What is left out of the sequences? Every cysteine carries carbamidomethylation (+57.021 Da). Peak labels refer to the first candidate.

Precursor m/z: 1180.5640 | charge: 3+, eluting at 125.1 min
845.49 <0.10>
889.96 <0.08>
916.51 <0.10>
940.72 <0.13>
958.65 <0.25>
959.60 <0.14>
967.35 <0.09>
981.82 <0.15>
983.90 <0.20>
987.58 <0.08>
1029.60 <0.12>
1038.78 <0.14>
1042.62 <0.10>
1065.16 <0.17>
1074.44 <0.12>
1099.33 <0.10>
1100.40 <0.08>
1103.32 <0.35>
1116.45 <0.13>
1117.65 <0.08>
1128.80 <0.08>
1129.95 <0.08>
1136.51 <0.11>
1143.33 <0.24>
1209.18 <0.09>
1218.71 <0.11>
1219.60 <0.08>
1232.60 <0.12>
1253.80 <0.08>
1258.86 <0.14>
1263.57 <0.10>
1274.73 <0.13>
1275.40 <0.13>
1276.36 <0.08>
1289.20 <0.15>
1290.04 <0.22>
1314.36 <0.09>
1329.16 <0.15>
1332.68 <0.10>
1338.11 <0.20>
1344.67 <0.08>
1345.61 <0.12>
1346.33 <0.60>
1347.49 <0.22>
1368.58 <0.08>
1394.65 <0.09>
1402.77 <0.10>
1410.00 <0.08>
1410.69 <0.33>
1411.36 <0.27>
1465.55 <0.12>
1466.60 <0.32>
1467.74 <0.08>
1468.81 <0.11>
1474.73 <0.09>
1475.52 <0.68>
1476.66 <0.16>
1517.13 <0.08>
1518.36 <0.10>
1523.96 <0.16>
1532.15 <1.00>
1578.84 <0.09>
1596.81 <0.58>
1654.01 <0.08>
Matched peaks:
1263.57	y10
1394.65	y11 +M
1465.55	y12 +A
845.49	b7
958.65	b8 +I
1274.73	b12
1289.20	b24^2
1345.61	b25^2 +L
1410.69	b26^2 +E
1474.73	b27^2 +E
1042.62	b9-NH3
1128.80	b10-H2O
1344.67	b13-NH3
981.82	b19^2 or y17^2
1578.84	b15 or y13
959.60	b8 isotope
Match: DKVFRQAITSAGSGCQAALLAMHYLEELEDTD
Assignment confidence: 90%
Share of listed intensity explained: 20%
Neutral mass: 3538.670 Da
Order not fixed by the main ion series: D1-A7, T9-G12, S13-L20, H23-Y24, L28-D32

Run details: The sample under study is from Schizosaccharomyces pombe OY26. Recorded for this sample: strain: oy26; material: whole cell lysate; extract: in-gel digest with AspN. The protein sample was treated with Asp-N for digestion. Mass spectrometer LTQ Orbitrap Elite, fragmentation CID. Fragment tolerance: 0.5 m/z.